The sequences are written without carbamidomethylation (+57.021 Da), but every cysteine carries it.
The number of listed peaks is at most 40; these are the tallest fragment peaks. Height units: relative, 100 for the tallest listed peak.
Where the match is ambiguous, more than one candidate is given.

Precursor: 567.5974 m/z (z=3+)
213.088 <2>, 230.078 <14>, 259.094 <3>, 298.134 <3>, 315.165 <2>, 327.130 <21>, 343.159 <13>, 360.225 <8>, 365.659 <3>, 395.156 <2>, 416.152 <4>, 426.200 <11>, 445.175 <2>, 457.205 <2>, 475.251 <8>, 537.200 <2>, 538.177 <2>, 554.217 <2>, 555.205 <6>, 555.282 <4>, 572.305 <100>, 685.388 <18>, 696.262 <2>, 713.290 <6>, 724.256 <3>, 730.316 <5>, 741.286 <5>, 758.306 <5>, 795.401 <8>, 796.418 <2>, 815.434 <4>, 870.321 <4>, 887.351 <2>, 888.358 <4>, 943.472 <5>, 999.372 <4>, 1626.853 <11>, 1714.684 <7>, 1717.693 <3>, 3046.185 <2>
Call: DNLNDWEELPDNVK
Probability: 0.99
Modifications: none | Chemical formula: C73H109N19O28 | Calculated monoisotopic mass: 1699.7689 Da | Error: +0.8 ppm | Cleavages seen: 9 of 13 | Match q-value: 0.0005 | From protein: Lon protease homolog, mitochondrial (PIM1, P36775) | Protein positions: 1075-1088 | Organism: Saccharomyces cerevisiae | Precursor neutral mass: 1699.770 Da
Fragment ions: internal PD = 213.088, b2 = 230.078, internal EE = 259.094, a3 = 315.165, internal PDN = 327.130, b3 = 343.159, y3 = 360.225, internal PDNV = 426.200, internal WEE = 445.175, b4 = 457.205, y4 = 475.251, b5-H2O = 554.217, b5-NH3 = 555.205, y5-NH3 = 555.282, y5 = 572.305, y6 = 685.388, a6 = 730.316, b6-NH3 = 741.286, b6 = 758.306, y7-H2O = 796.418, b7-NH3 = 870.321, b7 = 887.351, y8 = 943.472, b8-NH3 = 999.372

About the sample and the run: Sample from Saccharomyces cerevisiae. The study asks how the Pet20-domain protein Mrx6, with Pet20 and Mam33, regulates mitochondrial DNA copy number in budding yeast through the Lon protease Pim1. Mitochondrial proteomes and immunoprecipitates from wild-type and mutant strains were analysed by LC-MS/MS to find proteins stabilised when the Mrx6-Pim1 interaction is lost. The sample: material: mitochondria. Proteolysis: trypsin. Instrument used: impact II. Where isotope peaks gave a fragment's charge, it was converted to its singly charged m/z.